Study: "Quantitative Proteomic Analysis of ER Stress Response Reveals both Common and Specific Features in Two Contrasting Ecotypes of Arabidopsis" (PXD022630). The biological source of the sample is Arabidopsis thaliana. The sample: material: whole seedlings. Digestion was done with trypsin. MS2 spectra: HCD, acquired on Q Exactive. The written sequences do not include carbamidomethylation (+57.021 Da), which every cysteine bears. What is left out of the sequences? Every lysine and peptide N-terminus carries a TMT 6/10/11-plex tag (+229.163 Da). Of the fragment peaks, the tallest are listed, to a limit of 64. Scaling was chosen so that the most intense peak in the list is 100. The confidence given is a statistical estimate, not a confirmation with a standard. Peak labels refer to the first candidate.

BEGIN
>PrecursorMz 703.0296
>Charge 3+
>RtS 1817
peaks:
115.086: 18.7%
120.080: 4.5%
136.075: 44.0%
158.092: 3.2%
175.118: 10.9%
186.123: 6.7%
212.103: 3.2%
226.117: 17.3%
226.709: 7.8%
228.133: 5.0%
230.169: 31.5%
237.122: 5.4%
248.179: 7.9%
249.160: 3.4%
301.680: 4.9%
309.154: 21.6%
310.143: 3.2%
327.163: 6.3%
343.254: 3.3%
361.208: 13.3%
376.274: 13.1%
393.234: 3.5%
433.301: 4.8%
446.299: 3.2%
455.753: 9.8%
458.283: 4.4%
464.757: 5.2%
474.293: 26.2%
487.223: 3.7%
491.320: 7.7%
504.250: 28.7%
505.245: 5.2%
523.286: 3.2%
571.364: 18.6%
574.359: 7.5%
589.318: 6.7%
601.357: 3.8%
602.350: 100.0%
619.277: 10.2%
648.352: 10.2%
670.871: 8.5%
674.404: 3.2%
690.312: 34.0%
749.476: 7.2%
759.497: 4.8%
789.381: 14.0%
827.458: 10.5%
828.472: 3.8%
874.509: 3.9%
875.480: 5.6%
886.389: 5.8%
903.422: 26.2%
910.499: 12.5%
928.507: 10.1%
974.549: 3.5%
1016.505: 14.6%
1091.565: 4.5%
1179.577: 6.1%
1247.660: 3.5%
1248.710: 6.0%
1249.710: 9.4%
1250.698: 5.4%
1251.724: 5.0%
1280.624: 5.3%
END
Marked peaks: 602.350 is b3, 136.075 is imm Y, 690.312 is y7, 230.169 is whole tag, 504.250 is y5, 474.293 is b2, 903.422 is y9, 309.154 is PQT-H2O internal, 226.117 is QP internal, 1016.505 is y10, 789.381 is y8, 361.208 is b1, 910.499 is b6-H2O, 175.118 is y1, 827.458 is b5, 619.277 is y6, 928.507 is b6, 574.359 is a3, 327.163 is PQT internal, 1179.577 is y11, 886.389 is y9-NH3, 1280.624 is y12, 505.245 is y5 isotope, 228.133 is LN internal, 1091.565 is b7, 828.472 is b5 isotope, 487.223 is y5-NH3, 446.299 is a2, 310.143 is y6++, 158.092 is y1-NH3
Call: MIQPQTYLNVADNSGAR
Estimated probability: 0.99
Other contenders: none close
Precursor mass error: -2.9 ppm
Cleavages seen: 12 of 16
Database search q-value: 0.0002
Protein: Large ribosomal subunit protein uL14c (rpl14, P56792)
Position in protein: 1-17
Species: Arabidopsis thaliana